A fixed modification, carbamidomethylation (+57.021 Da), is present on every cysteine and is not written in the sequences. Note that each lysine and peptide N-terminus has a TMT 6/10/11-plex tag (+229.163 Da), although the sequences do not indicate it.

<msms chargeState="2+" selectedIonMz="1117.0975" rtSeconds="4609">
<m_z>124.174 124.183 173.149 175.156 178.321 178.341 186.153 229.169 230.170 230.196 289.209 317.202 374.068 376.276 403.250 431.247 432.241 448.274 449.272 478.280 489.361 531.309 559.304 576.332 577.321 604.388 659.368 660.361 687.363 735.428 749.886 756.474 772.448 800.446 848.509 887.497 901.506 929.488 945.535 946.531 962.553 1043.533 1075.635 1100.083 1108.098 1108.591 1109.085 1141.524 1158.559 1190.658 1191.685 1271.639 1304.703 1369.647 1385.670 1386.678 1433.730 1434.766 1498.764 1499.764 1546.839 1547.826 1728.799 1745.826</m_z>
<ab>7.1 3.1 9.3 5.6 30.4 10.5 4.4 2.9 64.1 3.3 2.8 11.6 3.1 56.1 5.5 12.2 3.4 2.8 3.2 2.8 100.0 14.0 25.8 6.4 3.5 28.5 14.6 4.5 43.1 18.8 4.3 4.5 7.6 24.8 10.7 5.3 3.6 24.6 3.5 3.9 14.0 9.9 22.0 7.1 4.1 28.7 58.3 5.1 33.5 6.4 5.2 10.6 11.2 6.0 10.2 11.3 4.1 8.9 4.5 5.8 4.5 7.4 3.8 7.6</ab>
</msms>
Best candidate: SNQQLENDLNLMDIK
Confidence: 0.99
Modified residues: only the fixed ones; Chemical formula: C89[13C]8H163N23[15N]2O32S; Mass error: -1.0 ppm; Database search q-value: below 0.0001; From protein: Ras GTPase-activating-like protein IQGAP1 (IQGAP1, P46940); Measured neutral mass: 2232.180 Da; Order not fixed by the main ion series: none
Annotated peaks: 489.361 y2 | 230.170 intact tag | 1109.085 p-NH3++ 13C | 376.276 y1 | 687.363 b4 | 1158.559 b8 | 1108.591 p-NH3++ | 604.388 y3 | 559.304 b3 | 800.446 b5 | 929.488 b6 | 1075.635 y7 | 735.428 y4 | 659.368 a4 | 962.553 y6 | 531.309 a3 | 431.247 b2 | 317.202 b1 | 1386.678 b10 13C | 1304.703 y9 | 848.509 y5 | 1271.639 b9 | 1385.670 b10 | 1043.533 b7 | 772.448 a5 | 1190.658 y8 | 1499.764 b11 13C | 403.250 a2 | 1141.524 b8-NH3 | 1546.839 y11 | 1498.764 b11 | 1108.098 p-H2O++ | 946.531 y6-NH3 13C | 945.535 y6-NH3 | 289.209 a1

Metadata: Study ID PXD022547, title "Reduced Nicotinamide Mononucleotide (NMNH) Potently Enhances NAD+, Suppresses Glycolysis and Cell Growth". Sample origin: Homo sapiens. Conditions of this sample: material: cultured cells. Proteins were subjected to digestion with trypsin. Fragment spectra were generated by HCD and measured on Orbitrap Fusion Lumos.